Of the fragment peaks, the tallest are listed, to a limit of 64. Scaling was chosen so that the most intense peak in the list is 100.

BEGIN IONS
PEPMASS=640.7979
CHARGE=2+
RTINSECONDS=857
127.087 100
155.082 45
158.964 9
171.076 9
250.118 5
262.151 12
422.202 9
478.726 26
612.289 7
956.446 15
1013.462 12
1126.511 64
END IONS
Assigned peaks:
262.151: y(2) +SR
422.202: y(8)^2
956.446: y(9) +P[+15.9949]
478.726: y(9)^2
1013.462: y(10) +G
1126.511: y(11) +P[+15.9949]
612.289: y(12)^2 +P
155.082: b(2) +GP
250.118: b(3)-18
127.087: a(2)
171.076: internal P[+15.9949]G
Peptide: GPP[+15.9949]GP[+15.9949]P[+15.9949]GPQGESR - 60%; alternatively GPP[+15.9949]GPP[+15.9949]GP[+15.9949]QGESR - 10%

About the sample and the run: The sample under study is from Mus musculus. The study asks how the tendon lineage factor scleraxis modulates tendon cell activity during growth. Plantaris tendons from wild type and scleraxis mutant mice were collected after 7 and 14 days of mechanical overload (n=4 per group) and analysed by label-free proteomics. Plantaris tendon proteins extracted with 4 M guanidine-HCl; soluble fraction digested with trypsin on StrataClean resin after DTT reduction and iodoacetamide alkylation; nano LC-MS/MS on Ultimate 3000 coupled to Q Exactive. Recorded for this sample: material: plantaris tendon; genotype: wild type; treatment: mechanical overload; time: 14 days overload; extract: 4 M guanidine-HCl soluble fraction. Peptides were produced with trypsin as the protease. For these measurements the instrument was Q Exactive.